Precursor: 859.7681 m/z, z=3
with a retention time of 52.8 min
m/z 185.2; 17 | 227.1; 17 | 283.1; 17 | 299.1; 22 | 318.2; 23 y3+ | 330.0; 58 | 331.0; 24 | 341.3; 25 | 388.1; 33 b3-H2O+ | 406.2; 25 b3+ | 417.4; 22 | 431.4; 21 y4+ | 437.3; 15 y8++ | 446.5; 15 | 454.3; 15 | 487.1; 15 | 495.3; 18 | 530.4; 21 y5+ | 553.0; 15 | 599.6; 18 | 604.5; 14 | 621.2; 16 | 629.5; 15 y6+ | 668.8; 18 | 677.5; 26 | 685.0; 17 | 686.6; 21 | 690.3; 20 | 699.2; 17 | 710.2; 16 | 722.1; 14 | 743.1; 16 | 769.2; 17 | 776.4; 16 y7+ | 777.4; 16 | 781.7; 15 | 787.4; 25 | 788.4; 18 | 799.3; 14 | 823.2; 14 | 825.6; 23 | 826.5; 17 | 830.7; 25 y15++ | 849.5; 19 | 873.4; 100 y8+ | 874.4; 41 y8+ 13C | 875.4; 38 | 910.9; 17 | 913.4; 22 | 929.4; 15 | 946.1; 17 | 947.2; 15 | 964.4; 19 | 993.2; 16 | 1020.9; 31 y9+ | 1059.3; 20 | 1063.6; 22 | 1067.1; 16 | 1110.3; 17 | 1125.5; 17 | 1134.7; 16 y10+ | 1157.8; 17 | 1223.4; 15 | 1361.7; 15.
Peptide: EEFLIQASPSDPENFPFVVIGNK
Match confidence: likely
Runners-up: EEFLIQASPSDPENFPFVVLGNK [long shot]

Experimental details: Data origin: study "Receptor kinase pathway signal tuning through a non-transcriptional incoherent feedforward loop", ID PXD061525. The origin of the sample is Arabidopsis thaliana. Sample conditions: treatment: CLE45 peptide; material: roots; dose: 20 nM; time: 3 h treatment; extract: anti-GFP immunoprecipitate, gel lane 15-250 kDa. Protein cleavage by trypsin. The peptides were measured on Orbitrap Fusion. Expect fragment mass errors of up to 0.5 m/z.